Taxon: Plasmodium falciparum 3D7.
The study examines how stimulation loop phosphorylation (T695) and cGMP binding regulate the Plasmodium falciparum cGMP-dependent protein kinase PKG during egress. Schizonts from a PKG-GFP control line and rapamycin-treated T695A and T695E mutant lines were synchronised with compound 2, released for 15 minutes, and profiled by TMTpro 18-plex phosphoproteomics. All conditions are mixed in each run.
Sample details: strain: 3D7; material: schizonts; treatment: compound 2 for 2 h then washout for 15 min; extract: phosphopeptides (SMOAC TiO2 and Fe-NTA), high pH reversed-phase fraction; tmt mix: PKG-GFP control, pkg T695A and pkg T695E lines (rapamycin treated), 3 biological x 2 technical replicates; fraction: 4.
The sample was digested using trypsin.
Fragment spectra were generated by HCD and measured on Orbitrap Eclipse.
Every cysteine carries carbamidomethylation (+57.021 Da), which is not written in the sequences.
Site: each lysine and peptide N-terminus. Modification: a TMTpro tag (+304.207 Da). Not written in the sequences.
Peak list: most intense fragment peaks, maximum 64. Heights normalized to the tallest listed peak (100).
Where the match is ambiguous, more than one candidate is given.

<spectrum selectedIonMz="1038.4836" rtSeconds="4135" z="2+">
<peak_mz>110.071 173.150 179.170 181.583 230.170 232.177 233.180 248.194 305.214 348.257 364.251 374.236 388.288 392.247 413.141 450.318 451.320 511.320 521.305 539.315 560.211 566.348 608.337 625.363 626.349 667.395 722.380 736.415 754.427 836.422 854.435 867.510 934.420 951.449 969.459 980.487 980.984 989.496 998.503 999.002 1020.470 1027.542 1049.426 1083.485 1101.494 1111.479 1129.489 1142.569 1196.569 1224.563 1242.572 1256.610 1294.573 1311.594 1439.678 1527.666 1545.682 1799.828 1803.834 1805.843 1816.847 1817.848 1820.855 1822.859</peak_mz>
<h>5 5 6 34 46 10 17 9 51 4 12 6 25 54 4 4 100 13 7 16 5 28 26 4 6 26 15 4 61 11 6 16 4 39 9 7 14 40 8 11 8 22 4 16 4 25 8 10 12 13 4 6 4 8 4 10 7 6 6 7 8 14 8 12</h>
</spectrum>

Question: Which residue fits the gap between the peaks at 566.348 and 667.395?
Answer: The gap is 101.047, which matches threonine (T), residue mass 101.048.

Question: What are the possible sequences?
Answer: SFS[Phospho]NNDCISTDK [0.99]

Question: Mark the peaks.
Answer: 451.320 y1; 754.427 y4; 392.247 b1; 305.214 tag ion; 989.496 precursor-98^2; 951.449 b6-98; 566.348 y2; 667.395 y3; 608.337 b3-98; 1111.479 b7-98; 1027.542 y6; 539.315 b2; 867.510 y5; 722.380 b4-98; 511.320 a2; 1224.563 b8-98; 364.251 a1; 836.422 b5-98; 1527.666 b11-98; 1142.569 y7; 1311.594 b9-98; 521.305 b2-18; 1256.610 y8; 736.415 y4-18; 1049.426 b6; 1439.678 y10-98

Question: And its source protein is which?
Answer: Dual 3',5'-cyclic-AMP and -GMP phosphodiesterase beta (PDEbeta, Q8I6Z7), residues 749 to 760.

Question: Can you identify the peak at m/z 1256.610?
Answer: m/z 1256.610 = y8; the last 8 residues (NDCISTDK), charge 1+.